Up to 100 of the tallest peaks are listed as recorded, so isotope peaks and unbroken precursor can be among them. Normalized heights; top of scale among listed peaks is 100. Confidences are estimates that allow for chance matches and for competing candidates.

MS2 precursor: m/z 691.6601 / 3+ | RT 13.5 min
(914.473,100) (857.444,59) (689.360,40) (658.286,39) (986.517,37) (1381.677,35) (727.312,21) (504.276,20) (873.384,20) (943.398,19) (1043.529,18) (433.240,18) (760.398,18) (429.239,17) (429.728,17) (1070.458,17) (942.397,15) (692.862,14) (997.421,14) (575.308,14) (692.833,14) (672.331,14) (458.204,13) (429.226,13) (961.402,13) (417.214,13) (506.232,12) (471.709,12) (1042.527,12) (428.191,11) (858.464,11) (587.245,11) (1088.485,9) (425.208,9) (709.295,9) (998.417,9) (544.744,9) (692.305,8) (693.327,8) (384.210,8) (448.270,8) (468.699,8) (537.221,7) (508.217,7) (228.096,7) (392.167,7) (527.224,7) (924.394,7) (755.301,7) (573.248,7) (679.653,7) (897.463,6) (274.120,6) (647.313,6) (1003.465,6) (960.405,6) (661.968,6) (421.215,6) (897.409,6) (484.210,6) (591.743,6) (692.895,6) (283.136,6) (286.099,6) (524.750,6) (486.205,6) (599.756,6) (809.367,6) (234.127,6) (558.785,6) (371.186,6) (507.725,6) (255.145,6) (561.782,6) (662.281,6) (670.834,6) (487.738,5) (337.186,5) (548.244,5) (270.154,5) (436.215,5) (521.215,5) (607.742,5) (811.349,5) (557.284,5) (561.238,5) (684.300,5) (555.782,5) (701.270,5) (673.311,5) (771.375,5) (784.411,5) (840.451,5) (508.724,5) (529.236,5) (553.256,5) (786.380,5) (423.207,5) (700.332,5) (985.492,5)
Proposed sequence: APC(+71.04)VSESQSAGAGPANAATQGK
How sure: 70%
Assignments: {"274.120": "internal C(+71.04)V", "429.226": "y9++", "433.240": "y4", "458.204": "internal PC(+71.04)VS", "504.276": "y5", "529.236": "b5", "557.284": "y13++", "575.308": "y6", "587.245": "internal PC(+71.04)VSE", "658.286": "b6", "672.331": "y7-NH3", "689.360": "y7", "727.312": "b7-H2O", "760.398": "y8", "857.444": "y9", "873.384": "b8", "914.473": "y10", "942.397": "b9-H2O", "943.398": "b9-NH3", "960.405": "b9", "985.492": "y11", "1042.527": "y12", "1070.458": "b11-H2O", "1088.485": "b11"}

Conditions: Species: Mus musculus. Sample details: material: bone marrow myeloma cells; treatment: immunoprecipitation with anti-YBX1 antibody; extract: YBX1 immunoprecipitate, in-gel trypsin digest. Proteolytic enzyme: trypsin. Instrument used: Q Exactive HF. Fragmentation used: CID.